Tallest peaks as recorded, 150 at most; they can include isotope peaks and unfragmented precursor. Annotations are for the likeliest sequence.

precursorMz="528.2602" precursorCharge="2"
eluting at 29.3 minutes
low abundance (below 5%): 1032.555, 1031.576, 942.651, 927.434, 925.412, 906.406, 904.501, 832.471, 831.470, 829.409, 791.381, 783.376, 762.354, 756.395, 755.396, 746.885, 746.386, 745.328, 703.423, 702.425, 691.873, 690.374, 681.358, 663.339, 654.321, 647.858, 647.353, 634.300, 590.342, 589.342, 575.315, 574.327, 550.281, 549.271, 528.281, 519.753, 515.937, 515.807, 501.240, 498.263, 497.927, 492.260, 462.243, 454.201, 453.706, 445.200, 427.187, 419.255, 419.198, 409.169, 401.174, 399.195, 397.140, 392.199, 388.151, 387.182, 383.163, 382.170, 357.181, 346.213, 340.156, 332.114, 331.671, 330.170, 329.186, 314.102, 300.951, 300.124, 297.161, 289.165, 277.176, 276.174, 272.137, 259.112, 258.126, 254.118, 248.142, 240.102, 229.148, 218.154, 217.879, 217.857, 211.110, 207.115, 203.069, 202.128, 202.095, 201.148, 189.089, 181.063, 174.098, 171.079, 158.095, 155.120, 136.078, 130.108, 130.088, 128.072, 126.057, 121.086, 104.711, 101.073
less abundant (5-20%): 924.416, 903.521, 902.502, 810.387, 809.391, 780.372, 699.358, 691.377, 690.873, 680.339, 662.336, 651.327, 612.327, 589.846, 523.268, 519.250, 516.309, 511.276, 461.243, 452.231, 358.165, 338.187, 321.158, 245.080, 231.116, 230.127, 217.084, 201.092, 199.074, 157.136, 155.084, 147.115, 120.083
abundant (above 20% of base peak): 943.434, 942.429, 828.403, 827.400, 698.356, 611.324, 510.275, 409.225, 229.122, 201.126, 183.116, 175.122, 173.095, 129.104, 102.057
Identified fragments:
* 827.400 = y7
* 942.429 = y8
* 229.122 = b2
* 698.356 = y6
* 201.126 = a2
* 611.324 = y5
* 510.275 = y4
* 173.095 = internal-TA
* 102.057 = imm(E)
* 409.225 = y3
* 175.122 = y1
* 828.403 = y7 13C
* 943.434 = y8 13C
* 809.391 = y7-H2O
* 338.187 = y2
* 245.080 = internal-DE
* 519.250 = parent-H2O++
* 699.358 = y6 13C
* 358.165 = b3
* 155.084 = internal-TA-H2O
* 924.416 = y8-H2O
* 217.084 = internal-ES
* 612.327 = y5 13C
* 321.158 = y2-NH3
* 230.127 = b2 13C
* 810.387 = y7-H2O 13C
* 199.074 = internal-ES-H2O
* 511.276 = y4 13C
* 680.339 = y6-H2O
* 314.102 = internal-DES-H2O
* 174.098 = internal-TA 13C
* 171.079 = internal-ST-H2O
* 519.753 = parent-H2O++ 13C
* 332.114 = internal-DES
* 925.412 = y8-H2O 13C
* 158.095 = y1-NH3
* 297.161 = y5-H2O++
* 136.078 = imm(Y)
* 189.089 = internal-ST
* 392.199 = y3-NH3
* 829.409 = y7 13C2
* 445.200 = b4
* 330.170 = a3
* 340.156 = b3-H2O
* 202.128 = a2 13C
* 427.187 = b4-H2O
* 492.260 = y4-H2O
* 211.110 = b2-H2O
Match: LDESTTAYR, near certain
Elemental formula: C44H70N12O18; Theoretical neutral mass: 1054.4931 Da; Precursor error: +12.1 ppm; Share of listed intensity explained: 66%; Backbone bonds with an ion: 8 of 8; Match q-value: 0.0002; Protein match: Class I SAM-dependent rRNA methyltransferase (CKN69_12865, A0A2R8A2A3); Residues whose order the peaks leave open: none
Probable co-eluting peptide: AESDFKAEKLDQAK, 3+, precursor 527.28. Ions: y1 147.115, y2 218.154, y3 346.213, y4 461.243, y5 574.327, y6 702.425, y7 831.470, y8 902.502

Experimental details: Sample conditions: material: bacterial cells; medium: meat simulation medium; time: exponential growth phase. Protein digestion was performed with trypsin. Fragmentation by HCD; spectra measured on Q Exactive HF-X.